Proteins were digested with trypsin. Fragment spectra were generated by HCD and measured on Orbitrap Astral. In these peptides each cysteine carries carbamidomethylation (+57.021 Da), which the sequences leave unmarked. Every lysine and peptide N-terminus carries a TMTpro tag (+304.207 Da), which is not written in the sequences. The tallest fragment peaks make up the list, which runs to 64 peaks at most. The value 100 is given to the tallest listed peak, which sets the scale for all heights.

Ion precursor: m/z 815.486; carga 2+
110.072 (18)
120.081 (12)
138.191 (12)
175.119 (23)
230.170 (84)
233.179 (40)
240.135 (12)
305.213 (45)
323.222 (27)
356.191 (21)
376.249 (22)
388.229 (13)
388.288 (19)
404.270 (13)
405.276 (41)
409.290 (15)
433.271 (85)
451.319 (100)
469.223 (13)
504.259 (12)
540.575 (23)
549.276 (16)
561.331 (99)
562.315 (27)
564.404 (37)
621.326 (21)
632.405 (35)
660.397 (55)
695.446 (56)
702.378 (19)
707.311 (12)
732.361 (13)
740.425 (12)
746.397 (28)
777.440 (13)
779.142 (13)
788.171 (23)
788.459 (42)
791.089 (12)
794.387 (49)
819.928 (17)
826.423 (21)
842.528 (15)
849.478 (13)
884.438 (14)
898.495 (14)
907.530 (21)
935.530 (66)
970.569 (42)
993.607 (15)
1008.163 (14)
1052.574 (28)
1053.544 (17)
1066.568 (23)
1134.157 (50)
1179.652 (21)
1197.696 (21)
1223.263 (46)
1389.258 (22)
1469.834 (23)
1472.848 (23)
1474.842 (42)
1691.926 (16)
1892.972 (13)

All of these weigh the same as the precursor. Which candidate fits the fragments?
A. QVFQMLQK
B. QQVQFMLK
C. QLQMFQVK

B, which is QQVQFMLK.

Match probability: 0.99
Assigned peaks: 120.08 is immonium F | 305.21 is whole tag | 356.19 is internal QVQ | 405.28 is a1 | 433.27 is b1 | 451.32 is y1 | 561.33 is b2 | 564.40 is y2 | 632.41 is a3 | 660.40 is b3 | 695.45 is y3 | 788.46 is b4 | 907.53 is a5 | 935.53 is b5 | 970.57 is y5 | 1066.57 is b6 | 1179.65 is b7 | 1197.70 is y7